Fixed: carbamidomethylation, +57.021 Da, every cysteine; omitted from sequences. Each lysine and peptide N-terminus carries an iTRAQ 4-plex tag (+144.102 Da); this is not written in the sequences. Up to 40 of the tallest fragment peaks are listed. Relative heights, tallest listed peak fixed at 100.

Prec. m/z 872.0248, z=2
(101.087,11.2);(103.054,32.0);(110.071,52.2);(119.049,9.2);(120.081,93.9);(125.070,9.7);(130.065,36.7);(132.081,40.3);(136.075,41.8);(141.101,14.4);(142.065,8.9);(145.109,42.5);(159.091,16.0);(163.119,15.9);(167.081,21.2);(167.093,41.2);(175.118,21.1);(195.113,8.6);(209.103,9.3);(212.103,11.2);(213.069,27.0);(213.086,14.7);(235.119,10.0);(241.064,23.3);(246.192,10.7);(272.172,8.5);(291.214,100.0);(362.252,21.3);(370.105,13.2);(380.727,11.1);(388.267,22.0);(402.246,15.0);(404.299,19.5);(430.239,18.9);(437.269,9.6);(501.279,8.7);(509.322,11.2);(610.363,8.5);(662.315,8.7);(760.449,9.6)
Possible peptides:
1. KVEDLFLTFAK (prob. 0.98)
Mods: only the fixed ones
Formula: C75[13C]9H135N16[15N]3O20
Calculated monoisotopic mass: 1742.0344 Da
Share of listed intensity explained: 33%
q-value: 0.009
Order taken from the database: K1-D4, F6-L7
Fragment assignments: 120.081 [immonium F] | 145.109 [tag ion] | 291.214 [y(1)+] | 362.252 [y(2)+] | 437.269 [b(5)++] | 509.322 [y(3)+] | 610.363 [y(4)+] | 760.449 [b(4)+]

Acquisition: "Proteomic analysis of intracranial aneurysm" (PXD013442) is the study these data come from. Sampled organism(s): Homo sapiens. The proteins underwent trypsin digestion. MS2 spectra: HCD, acquired on LTQ Orbitrap.